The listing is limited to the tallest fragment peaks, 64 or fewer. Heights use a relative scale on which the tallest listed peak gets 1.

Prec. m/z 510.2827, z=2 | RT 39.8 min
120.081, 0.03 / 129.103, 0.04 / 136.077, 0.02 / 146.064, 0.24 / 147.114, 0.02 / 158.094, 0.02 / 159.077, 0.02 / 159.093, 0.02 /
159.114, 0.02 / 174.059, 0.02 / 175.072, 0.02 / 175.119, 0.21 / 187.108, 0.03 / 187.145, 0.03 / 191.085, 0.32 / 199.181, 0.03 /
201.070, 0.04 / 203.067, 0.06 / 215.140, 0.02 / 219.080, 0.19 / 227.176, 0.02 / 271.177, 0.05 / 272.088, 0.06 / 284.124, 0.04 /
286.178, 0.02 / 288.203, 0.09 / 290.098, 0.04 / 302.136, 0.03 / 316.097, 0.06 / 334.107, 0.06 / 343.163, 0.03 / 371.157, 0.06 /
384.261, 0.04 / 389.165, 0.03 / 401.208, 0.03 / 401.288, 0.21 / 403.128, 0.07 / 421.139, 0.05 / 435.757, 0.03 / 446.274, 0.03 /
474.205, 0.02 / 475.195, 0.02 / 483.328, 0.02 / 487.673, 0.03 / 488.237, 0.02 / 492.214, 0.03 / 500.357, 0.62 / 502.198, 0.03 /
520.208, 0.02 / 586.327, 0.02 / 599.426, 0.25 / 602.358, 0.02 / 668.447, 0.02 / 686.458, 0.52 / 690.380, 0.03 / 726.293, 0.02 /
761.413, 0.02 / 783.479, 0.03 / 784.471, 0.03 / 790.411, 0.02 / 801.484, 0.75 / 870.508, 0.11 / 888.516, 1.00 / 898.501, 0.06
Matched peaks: y1-17 at 158.09 | internal-SV-28 at 159.11 | internal-SD-28 at 175.07 | y1 at 175.12 | internal-SV at 187.11 | a2 at 191.09 | internal-LL-28 at 199.18 | b2-18 at 201.07 | internal-SD at 203.07 | b2 at 219.08 | internal-LL at 227.18 | y2-17 at 271.18 | internal-SDS-18 at 272.09 | internal-DSV-18 at 284.12 | internal-SVV at 286.18 | y2 at 288.20 | internal-SDS at 290.10 | internal-DSV at 302.14 | b3-18 at 316.10 | b3 at 334.11 | y3-17 at 384.26 | internal-SDSV at 389.17 | y3 at 401.29 | b4-18 at 403.13 | b4 at 421.14 | y8-18^2+ at 435.76 | y4-17 at 483.33 | a5 at 492.21 | y4 at 500.36 | b5-18 at 502.20 | b5 at 520.21 | y5 at 599.43 | y6-18 at 668.45 | y6 at 686.46 | y7-18 at 783.48 | y7 at 801.48 | y8-18 at 870.51 | y8 at 888.52
Peptide: MSDSVVLLR 0.99
Calculated mass: 1018.5481 Da
Share of listed intensity explained: 85%
Bonds covered: 8 of 8
Residues whose order the peaks leave open: none

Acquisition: The sample was prepared from Homo sapiens. Tandem mass spectra were obtained by HCD.